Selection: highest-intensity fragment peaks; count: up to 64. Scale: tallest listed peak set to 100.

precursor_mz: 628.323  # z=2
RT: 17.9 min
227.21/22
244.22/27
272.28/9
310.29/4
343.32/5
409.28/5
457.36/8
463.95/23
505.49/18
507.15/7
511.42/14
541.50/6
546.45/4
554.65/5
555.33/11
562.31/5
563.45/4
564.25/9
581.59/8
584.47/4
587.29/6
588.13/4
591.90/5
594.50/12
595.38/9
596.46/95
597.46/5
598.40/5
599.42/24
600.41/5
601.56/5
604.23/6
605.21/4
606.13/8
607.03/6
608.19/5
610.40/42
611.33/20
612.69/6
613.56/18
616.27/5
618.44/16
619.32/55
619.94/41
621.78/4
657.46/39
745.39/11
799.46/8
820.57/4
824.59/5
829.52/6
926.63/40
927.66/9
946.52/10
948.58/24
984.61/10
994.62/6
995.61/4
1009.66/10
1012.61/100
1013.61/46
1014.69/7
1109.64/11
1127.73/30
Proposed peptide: KNSPGN(deam)GSALGPR
Confidence in the match: 98%
Modified residues: deamidation on N6
Chemical formula: C51H86N18O19
Monoisotopic mass: 1254.6317 Da
Share of listed intensity explained: 31%
Backbone bonds with an ion: 6 of 12
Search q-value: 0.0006
Protein match: Traf2 and NCK-interacting protein kinase (Tnik, P83510)
Protein's organism: Mus musculus
Measured neutral mass: 1254.631 Da
Interpreted peaks: 619.32 (parent-18^2+), 1013.61 (y11), 926.63 (y10), 657.46 (y7), 1127.73 (y12), 599.42 (b6), 463.95 (y10^2+), 1109.64 (y12-18), 984.61 (b11), 272.28 (y2), 1014.69 (y11 M+1), 829.52 (y9), 409.28 (b4-18)

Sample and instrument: Sample from Mus musculus. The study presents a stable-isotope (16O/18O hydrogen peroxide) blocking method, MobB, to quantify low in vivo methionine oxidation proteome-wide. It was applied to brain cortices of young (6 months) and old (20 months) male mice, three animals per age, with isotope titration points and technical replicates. The sample: strain: C57BL/6; material: brain cortex. Proteolytic enzyme: trypsin. Spectra from Orbitrap Fusion Lumos, fragmentation method CID. Fragment tolerance: 0.5 m/z.